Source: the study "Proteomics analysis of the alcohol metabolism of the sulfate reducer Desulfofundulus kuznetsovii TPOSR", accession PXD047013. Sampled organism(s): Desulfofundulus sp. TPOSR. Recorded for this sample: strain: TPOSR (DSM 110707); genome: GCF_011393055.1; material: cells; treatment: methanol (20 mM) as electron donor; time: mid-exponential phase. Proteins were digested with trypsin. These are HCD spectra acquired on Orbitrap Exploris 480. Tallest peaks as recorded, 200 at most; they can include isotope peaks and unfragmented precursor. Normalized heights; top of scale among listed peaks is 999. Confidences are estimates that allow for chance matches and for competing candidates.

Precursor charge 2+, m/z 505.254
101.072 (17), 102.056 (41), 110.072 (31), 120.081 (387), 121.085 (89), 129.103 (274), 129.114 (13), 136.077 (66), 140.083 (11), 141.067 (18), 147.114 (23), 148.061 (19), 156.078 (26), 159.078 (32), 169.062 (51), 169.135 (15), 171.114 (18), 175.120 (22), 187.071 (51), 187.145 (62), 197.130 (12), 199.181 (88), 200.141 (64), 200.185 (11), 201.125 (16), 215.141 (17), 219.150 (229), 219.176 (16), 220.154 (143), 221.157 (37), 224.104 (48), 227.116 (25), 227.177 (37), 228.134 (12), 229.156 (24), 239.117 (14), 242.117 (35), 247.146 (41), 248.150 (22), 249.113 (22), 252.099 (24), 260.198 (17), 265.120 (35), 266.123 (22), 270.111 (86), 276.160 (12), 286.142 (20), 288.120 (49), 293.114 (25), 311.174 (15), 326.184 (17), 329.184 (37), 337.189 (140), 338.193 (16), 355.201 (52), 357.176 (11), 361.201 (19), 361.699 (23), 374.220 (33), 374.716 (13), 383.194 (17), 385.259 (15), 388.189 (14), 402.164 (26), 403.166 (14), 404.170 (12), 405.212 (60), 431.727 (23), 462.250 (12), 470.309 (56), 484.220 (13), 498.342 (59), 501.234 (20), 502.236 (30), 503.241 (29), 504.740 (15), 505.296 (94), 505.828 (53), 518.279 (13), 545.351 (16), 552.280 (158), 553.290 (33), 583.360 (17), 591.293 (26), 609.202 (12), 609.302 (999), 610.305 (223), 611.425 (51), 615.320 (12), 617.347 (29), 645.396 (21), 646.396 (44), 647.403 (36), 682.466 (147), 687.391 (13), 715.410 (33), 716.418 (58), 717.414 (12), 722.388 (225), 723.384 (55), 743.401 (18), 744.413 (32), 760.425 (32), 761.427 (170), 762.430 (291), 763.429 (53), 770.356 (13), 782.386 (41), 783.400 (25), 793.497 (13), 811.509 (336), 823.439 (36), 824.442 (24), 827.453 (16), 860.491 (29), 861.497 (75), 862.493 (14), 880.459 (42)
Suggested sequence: EGTLGFRTE
Chance of being right: 0.99
Close rivals: none in contention
Mods: none; Elemental formula: C43H68N12O16
Labelled peaks: 102.056 [a1], 120.081 [imm F], 121.085 [imm F M+1], 129.114 [imm R], 148.061 [y1], 159.078 [a2], 169.062 [b2-H2O], 187.071 [b2], 249.113 [y2], 270.111 [b3-H2O], 288.120 [b3], 329.184 [int GTLG], 361.201 [int GFR], 361.699 [y6(2+)], 383.194 [b4-H2O], 388.189 [y3-NH3], 405.212 [y3], 431.727 [b8(2+)], 462.250 [int GFRT], 552.280 [y4], 591.293 [y5-H2O], 609.302 [y5], 610.305 [y5 M+1], 722.388 [y6], 823.439 [y7], 824.442 [y7 M+1], 880.459 [y8]